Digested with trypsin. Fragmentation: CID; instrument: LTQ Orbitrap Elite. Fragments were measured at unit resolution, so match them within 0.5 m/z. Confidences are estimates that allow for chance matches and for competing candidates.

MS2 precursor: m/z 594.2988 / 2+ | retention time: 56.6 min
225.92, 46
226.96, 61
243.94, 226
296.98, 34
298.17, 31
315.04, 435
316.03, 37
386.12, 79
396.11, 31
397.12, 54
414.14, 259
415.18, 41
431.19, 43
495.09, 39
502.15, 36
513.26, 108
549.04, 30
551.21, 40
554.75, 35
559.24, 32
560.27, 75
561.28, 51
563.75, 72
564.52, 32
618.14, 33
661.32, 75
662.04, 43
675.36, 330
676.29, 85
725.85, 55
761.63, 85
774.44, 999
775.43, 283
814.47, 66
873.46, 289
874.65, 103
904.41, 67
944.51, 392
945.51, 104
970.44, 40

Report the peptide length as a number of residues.
A total of 11 residues.

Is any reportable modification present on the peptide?
None to report.

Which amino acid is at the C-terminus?
Lysine (K).

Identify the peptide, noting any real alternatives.
DQAVVDENVAK (prob. 99%)

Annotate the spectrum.
  431.19 y(4)
  560.27 y(5)
  675.36 y(6)
  774.44 y(7)
  873.46 y(8)
  944.51 y(9)
  243.94 b(2)
  315.04 b(3)
  414.14 b(4)
  513.26 b(5)
  970.44 b(9)
  226.96 b(2)-NH3
  396.11 b(4)-H2O
  397.12 b(4)-NH3
  386.12 a(4)
  415.18 b(4) 13C
  676.29 y(6) 13C
  775.43 y(7) 13C
  874.65 y(8) 13C
  945.51 y(9) 13C